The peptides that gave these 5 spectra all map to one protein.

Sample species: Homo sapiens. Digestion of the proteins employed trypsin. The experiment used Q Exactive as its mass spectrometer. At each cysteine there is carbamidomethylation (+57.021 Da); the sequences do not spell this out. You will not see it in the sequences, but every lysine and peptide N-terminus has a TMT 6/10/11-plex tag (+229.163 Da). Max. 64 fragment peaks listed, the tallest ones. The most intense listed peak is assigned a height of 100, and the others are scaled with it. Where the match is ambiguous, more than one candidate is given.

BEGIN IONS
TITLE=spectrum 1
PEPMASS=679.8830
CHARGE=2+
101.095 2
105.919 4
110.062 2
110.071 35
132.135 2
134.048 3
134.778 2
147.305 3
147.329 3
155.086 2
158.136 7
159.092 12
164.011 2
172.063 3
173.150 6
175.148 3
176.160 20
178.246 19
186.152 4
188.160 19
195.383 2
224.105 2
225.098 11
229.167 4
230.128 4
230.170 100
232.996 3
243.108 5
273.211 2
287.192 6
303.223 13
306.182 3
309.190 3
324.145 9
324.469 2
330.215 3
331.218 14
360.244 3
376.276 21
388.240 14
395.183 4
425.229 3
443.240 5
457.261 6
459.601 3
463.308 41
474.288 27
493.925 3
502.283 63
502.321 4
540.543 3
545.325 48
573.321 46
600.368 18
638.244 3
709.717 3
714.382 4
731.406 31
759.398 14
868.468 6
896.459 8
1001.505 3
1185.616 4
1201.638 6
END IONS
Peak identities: 376.276 is y1, 463.308 is y2, 600.368 is y3, 331.218 is b1, 388.240 is b2, 502.283 is b3, 573.321 is b4, 759.398 is b5, 896.459 is b6, 303.223 is a1, 360.244 is a2, 474.288 is a3, 545.325 is a4, 731.406 is a5, 868.468 is a6, 225.098 is HS internal, 243.108 is GNA internal, 324.145 is WH internal, 395.183 is AWH internal, 110.071 is immonium H, 159.092 is immonium W, 230.170 is intact tag
Assignment: TGNAWHSK (prob. 99%)

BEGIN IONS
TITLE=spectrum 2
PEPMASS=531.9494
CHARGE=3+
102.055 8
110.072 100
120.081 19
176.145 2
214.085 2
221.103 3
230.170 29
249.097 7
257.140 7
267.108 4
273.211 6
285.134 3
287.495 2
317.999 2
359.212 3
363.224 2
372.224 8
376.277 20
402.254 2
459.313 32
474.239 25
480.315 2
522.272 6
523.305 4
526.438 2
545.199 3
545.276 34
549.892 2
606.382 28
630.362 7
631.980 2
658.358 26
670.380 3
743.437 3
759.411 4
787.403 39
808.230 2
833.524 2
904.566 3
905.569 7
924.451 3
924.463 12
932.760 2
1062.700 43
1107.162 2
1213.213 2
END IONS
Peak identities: 376.277 is y1, 523.305 is y2, 670.380 is y3, 359.212 is b1, 474.239 is b2, 545.276 is b3, 658.358 is b4, 787.403 is b5, 924.463 is b6, 459.313 is y2-CH4SO, 606.382 is y3-CH4SO, 743.437 is y4-CH4SO, 630.362 is a4, 759.411 is a5, 249.097 is EH-H2O internal, 257.140 is HF-CO internal, 267.108 is EH internal, 285.134 is HF internal, 102.055 is immonium E, 110.072 is immonium H, 120.081 is immonium F, 230.170 is intact tag
Assignment: EDAIEHFM[+15.9949]K (prob. 99%)

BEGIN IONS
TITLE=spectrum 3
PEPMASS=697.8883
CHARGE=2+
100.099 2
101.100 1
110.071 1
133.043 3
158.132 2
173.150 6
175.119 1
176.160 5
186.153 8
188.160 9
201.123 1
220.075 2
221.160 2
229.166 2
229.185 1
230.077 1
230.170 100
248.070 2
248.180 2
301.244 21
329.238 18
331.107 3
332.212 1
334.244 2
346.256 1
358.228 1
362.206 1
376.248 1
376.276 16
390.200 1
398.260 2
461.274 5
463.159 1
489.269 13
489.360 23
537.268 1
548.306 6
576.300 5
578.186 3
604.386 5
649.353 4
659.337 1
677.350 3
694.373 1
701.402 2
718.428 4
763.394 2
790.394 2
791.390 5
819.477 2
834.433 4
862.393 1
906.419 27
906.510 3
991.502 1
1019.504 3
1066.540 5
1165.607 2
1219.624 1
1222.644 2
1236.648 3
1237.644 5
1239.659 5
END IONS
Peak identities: 376.276 is y1, 489.360 is y2, 604.386 is y3, 718.428 is y4, 819.477 is y5, 906.510 is y6, 1066.540 is y7, 329.238 is b1, 489.269 is b2, 576.300 is b3, 677.350 is b4, 791.390 is b5, 906.419 is b6, 1019.504 is b7, 701.402 is y4-NH3, 659.337 is b4-H2O, 301.244 is a1, 461.274 is a2, 548.306 is a3, 649.353 is a4, 763.394 is a5, 991.502 is a7, 220.075 is CS-CO internal, 230.077 is ND internal, 248.070 is CS internal, 463.159 is CSTN internal, 133.043 is immonium C(cam), 230.170 is intact tag
Assignment: VCSTNDLK (prob. 99%)

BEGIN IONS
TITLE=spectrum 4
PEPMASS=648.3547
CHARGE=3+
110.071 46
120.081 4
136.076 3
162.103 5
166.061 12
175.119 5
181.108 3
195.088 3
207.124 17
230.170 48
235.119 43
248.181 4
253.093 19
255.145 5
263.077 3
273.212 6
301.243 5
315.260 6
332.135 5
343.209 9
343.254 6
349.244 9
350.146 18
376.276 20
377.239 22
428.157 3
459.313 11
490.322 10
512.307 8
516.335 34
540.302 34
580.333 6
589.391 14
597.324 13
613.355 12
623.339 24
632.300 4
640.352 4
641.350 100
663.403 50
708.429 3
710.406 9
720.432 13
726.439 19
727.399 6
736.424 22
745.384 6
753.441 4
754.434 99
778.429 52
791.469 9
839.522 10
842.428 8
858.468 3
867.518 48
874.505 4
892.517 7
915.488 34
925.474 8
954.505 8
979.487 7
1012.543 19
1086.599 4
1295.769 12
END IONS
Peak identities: 376.276 is y1, 580.333 is y3, 727.399 is y4, 842.428 is y5, 979.487 is y6, 377.239 is b1, 540.302 is b2, 641.350 is b3, 754.434 is b4, 867.518 is b5, 459.313 is y2-CH4SO, 516.335 is y3-CH4SO, 663.403 is y4-CH4SO, 778.429 is y5-CH4SO, 915.488 is y6-CH4SO, 1012.543 is y7-CH4SO, 623.339 is b3-H2O, 736.424 is b4-H2O, 349.244 is a1, 512.307 is a2, 613.355 is a3, 726.439 is a4, 839.522 is a5, 207.124 is PH-CO internal, 235.119 is PH internal, 253.093 is HD internal, 350.146 is PHD internal, 110.071 is immonium H, 120.081 is immonium F, 136.076 is immonium Y, 230.170 is intact tag
Assignment: FYTLIPHDFGM[+15.9949]K (prob. 99%)

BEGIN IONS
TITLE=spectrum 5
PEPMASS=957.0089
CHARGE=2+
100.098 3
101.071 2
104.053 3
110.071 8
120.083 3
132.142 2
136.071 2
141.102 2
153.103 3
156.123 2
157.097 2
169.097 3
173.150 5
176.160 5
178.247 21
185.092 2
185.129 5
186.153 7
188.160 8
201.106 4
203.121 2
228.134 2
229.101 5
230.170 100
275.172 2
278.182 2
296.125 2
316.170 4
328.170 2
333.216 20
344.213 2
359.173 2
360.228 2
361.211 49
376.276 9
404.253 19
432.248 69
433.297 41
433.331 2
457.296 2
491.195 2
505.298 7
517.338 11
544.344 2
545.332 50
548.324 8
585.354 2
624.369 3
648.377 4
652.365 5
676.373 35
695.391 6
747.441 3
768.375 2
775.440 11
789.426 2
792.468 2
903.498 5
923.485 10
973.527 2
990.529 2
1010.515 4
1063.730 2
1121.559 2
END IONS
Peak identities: 376.276 is y1, 433.297 is y2, 548.324 is y3, 695.391 is y4, 923.485 is y6, 1010.515 is y7, 361.211 is b1, 432.248 is b2, 545.332 is b3, 676.373 is b4, 775.440 is b5, 903.498 is b6, 990.529 is b7, 1121.559 is y8-NH3, 333.216 is a1, 404.253 is a2, 517.338 is a3, 648.377 is a4, 747.441 is a5, 157.097 is SP-CO internal, 185.092 is SP internal, 185.129 is AI internal, 201.106 is PM-CO internal, 228.134 is VQ internal, 229.101 is PM internal, 316.170 is AIM internal, 359.173 is MVQ internal, 491.195 is PMFD internal, 101.071 is immonium Q, 104.053 is immonium M, 120.083 is immonium F, 230.170 is intact tag
Assignment: MAIMVQSPMFDGK (prob. 99%)

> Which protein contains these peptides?
Poly [ADP-ribose] polymerase 1 (PARP1, P09874).

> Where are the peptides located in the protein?
MAIMVQSPMFDGK (35-47), VCSTNDLK (255-262), EDAIEHFMK (608-616), TGNAWHSK (622-629), FYTLIPHDFGMK (736-747).

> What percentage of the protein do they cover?
50 of the 1014 residues, or 5%.